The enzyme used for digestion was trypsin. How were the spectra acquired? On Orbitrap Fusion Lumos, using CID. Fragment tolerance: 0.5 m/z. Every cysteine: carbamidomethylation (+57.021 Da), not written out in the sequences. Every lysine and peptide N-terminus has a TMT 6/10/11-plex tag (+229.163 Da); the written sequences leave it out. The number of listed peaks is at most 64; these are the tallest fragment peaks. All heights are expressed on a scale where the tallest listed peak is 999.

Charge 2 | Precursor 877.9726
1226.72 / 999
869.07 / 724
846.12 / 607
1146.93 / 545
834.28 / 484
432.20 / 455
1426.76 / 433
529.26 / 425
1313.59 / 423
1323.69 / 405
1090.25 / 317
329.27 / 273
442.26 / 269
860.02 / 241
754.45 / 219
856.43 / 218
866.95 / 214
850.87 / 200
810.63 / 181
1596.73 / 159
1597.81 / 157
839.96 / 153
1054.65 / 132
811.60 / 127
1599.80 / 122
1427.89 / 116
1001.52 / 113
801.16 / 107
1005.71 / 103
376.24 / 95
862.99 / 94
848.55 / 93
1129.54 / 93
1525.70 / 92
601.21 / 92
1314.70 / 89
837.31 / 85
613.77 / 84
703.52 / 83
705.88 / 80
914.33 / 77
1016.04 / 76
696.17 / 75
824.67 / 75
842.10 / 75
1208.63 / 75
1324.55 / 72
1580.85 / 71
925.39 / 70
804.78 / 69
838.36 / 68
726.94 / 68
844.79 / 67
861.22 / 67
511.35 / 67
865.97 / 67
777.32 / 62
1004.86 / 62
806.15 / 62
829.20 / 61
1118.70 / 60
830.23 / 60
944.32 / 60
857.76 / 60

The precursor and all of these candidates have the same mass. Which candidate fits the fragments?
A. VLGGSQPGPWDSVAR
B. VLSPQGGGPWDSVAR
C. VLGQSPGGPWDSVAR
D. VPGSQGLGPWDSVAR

Answer: B

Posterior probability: 99%
What each peak is: 329.27 = b1, 432.20 = y4, 442.26 = b2, 511.35 = b3-H2O, 529.26 = b3, 613.77 = y12++, 754.45 = b5, 869.07 = parent-H2O++, 925.39 = b8, 944.32 = y9, 1001.52 = y10, 1129.54 = y11, 1226.72 = y12, 1313.59 = y13, 1314.70 = y13 isotope, 1323.69 = b11, 1324.55 = b11 isotope, 1426.76 = y14, 1427.89 = y14 isotope, 1580.85 = b14